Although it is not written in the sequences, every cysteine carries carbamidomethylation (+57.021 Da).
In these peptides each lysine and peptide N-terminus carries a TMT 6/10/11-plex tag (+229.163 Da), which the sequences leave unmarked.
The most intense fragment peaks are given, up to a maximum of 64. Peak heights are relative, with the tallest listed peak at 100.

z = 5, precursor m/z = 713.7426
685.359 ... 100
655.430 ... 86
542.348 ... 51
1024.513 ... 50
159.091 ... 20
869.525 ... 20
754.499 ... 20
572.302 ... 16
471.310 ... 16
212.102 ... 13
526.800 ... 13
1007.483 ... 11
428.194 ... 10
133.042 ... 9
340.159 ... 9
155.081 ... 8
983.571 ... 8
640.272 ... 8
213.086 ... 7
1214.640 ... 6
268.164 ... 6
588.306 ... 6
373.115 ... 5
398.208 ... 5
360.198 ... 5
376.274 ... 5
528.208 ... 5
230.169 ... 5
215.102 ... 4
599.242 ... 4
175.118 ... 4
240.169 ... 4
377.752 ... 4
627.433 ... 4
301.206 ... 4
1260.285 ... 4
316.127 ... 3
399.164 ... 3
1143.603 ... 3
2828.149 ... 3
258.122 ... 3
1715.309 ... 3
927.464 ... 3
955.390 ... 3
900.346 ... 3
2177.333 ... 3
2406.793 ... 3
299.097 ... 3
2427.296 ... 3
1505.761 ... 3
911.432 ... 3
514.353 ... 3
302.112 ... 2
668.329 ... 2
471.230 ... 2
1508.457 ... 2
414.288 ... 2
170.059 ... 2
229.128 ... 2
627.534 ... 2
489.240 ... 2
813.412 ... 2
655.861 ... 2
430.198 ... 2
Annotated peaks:
y1 +R: 175.118
y3 +NA: 360.198
y4 +E: 489.240
y5 +V: 588.306
y6 +P: 685.359
y7 +Q: 813.412
y8 +N: 927.464
y9 +P: 1024.513
b1 +A: 301.206
b2 +L: 414.288
b3 +G: 471.310
b4 +A: 542.348
b5 +L: 655.430
b6 +V: 754.499
b7 +D: 869.525
b8 +N: 983.571
b9 +C: 1143.603
b10 +A: 1214.640
y2-NH3: 229.128
y4-H2O: 471.230
y6-NH3: 668.329
y7-H2O++: 398.208
y9-NH3: 1007.483
a4: 514.353
a5: 627.433
int. PG: 155.081
int. PN: 212.102
int. PD: 213.086
int. VD: 215.102
int. AW: 258.122
int. PGL: 268.164
int. DW: 302.112
int. WE: 316.127
int. PNQ: 340.159
int. CPD: 373.115
int. PDW: 399.164
int. PGLC: 428.194
int. PDWE: 528.208
int. PDWEA: 599.242
int. PGLCPD: 640.272
imm. C(cam): 133.042
imm. W: 159.091
whole tag: 230.169
Rank 1: ALGALVDNCAPGLCPDWEAWDPNQPVENAR (high, 99%)
PTMs: only the fixed ones; Theoretical neutral mass: 3563.6765 Da; Precursor error: +0.0 ppm; Share of listed intensity explained: 87%; Cleavages seen: 18 of 29; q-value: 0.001; Protein match: Filamin-C (FLNC, Q14315); Taxon: Homo sapiens; Residues whose order the peaks leave open: P11-D21, N28-A29

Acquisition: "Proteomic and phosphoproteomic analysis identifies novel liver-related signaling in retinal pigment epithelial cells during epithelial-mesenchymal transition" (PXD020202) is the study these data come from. In terms of species, the sample is from Homo sapiens. Experimental condition: strain: hiPSC-derived retinal pigment epithelium (from IMR-90 fibroblast iPSCs); material: cells. Digestion: trypsin. For these measurements the instrument was Q Exactive. Processing: isotope clusters collapsed and converted to charge 1; other peaks left as measured.